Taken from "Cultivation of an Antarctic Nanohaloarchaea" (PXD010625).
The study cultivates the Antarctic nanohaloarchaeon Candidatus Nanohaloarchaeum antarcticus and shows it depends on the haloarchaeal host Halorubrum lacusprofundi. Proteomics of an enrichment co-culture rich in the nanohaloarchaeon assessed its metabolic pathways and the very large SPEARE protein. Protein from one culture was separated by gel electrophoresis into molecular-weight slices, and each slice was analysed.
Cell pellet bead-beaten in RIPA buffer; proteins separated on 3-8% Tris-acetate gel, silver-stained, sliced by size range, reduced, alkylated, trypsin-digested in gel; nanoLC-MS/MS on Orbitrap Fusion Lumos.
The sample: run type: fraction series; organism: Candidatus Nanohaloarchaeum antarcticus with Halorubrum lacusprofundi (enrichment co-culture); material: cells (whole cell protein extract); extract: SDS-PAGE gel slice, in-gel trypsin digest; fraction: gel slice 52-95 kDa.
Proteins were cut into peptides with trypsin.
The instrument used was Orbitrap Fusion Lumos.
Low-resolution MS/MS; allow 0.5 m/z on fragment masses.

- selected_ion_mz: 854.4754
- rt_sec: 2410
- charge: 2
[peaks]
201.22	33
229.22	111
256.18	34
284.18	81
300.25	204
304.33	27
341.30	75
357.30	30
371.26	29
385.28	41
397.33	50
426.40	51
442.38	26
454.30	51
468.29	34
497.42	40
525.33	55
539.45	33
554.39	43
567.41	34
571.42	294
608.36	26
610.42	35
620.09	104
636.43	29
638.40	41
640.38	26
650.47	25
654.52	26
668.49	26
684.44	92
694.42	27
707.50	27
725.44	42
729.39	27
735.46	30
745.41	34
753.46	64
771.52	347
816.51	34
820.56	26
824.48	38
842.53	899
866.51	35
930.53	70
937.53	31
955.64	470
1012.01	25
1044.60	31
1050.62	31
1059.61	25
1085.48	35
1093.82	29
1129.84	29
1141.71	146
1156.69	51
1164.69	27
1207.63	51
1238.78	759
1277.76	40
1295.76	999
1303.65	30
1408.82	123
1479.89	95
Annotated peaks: y2 +ER (304.33) | y5 +PAV (571.42) | y6 +L (684.44) | y7 +S (771.52) | y8 +A (842.53) | y9 +I (955.64) | y10 +W (1141.71) | y11 +P (1238.78) | y11^2+ (620.09) | y12 +G (1295.76) | y13 +L (1408.82) | y14 +A (1479.89) | b2 +VE (229.22) | b3 +A (300.25) | b6 +LGP (567.41) | b8 +WI (866.51) | y5-NH3 (554.39) | y8-H2O (824.48) | b7-H2O (735.46) | a2 (201.22) | a5 (442.38) | a6 (539.45) | a7 (725.44)
Leading candidate: VEALGPWIASLPAVER
Match confidence: 0.99
PTMs: none
Elemental formula: C79H126N20O22
Bonds covered: 11 of 15
Neutral mass: 1706.936 Da